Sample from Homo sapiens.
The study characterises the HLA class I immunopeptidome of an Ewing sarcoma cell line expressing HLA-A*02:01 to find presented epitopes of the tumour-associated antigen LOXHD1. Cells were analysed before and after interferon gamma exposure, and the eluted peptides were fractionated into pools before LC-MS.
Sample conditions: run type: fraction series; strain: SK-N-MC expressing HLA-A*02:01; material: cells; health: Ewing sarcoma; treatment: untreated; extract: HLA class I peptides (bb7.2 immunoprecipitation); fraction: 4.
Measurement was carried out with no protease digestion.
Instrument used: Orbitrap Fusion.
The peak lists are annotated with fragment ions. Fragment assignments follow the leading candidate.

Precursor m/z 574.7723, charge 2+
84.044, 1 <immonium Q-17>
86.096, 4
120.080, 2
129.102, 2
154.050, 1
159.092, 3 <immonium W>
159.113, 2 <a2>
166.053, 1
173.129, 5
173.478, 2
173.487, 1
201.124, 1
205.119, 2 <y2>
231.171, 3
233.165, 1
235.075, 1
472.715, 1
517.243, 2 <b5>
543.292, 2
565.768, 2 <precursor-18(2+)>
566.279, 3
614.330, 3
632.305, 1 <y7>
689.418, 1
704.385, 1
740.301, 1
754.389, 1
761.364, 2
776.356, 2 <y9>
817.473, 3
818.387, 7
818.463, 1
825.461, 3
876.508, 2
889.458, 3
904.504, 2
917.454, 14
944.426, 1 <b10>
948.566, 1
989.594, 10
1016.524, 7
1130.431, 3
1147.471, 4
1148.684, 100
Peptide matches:
1) SVWGSGGGQQSV - probable, 90%
Elemental formula: C48H73N15O18
Monoisotopic mass: 1147.5258 Da
Precursor mass error: +3.7 ppm
Cleavages seen: 3 of 11
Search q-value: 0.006
Residues the ladder does not order: S1-W3, G4-S5, G6-Q10, S11-V12
Further peaks fit a co-eluting peptide: RLSGEAM[Oxidation]GVVL, 2+, precursor 574.31. Ions: y2 231.171, b5 543.292, b6 614.330, b7 761.364, b8 818.387, b9 917.454, b10 1016.524